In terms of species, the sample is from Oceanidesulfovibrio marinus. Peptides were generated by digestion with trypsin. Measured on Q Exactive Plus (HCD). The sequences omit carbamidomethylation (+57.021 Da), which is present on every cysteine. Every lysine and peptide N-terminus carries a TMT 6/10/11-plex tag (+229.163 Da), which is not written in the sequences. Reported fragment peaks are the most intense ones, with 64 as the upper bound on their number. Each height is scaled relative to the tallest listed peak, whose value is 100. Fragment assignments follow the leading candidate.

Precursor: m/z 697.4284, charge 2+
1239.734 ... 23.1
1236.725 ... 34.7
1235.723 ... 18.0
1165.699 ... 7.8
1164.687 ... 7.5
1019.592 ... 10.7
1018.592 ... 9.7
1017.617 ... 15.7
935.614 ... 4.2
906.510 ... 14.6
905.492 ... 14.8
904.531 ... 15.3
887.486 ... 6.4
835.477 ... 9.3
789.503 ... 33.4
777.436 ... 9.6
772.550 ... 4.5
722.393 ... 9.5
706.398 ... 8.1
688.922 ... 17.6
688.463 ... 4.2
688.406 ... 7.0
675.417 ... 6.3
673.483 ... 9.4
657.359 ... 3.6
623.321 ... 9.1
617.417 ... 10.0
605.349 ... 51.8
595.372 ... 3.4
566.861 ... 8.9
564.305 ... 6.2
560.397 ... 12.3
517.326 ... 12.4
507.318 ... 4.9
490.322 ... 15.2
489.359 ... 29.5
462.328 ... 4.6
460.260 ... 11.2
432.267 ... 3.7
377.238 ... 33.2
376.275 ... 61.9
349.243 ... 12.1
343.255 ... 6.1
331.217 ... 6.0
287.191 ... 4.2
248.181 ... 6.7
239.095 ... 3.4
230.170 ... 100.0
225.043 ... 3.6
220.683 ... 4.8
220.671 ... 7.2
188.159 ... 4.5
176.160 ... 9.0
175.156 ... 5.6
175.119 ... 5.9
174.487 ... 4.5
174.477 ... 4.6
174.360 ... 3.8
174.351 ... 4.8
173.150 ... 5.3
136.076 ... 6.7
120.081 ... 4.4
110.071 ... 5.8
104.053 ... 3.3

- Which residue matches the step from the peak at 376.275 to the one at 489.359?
  The distance between the peaks is 113.084, which fits the residue mass of leucine or isoleucine (L/I), 113.084.

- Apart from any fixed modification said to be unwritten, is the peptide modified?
  No modifications to list.

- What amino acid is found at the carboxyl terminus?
  That is lysine (K).

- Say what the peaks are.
  * 120.081 = immonium F
* 230.170 = intact tag
* 349.243 = a1
* 376.275 = y1
* 377.238 = b1
* 462.328 = a2
* 489.359 = y2
* 490.322 = b2
* 605.349 = b3
* 617.417 = y3
* 706.398 = b4
* 777.436 = b5
* 789.503 = y5
* 887.486 = b6-H2O
* 904.531 = y6
* 905.492 = b6
* 1017.617 = y7

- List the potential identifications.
  1. FLDTAQLK, 99%

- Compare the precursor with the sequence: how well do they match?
  The m/z should be 697.4264 in theory, so the error is +2.9 ppm.

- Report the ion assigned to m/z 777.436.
  The signal at m/z 777.436 corresponds to b5, namely the first 5 residues (FLDTA), charge 1+.

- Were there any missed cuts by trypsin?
  Zero.

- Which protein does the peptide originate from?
  ABC transporter ATP-binding protein (DQK91_04925, A0A6P1ZK92), residues 557 to 564.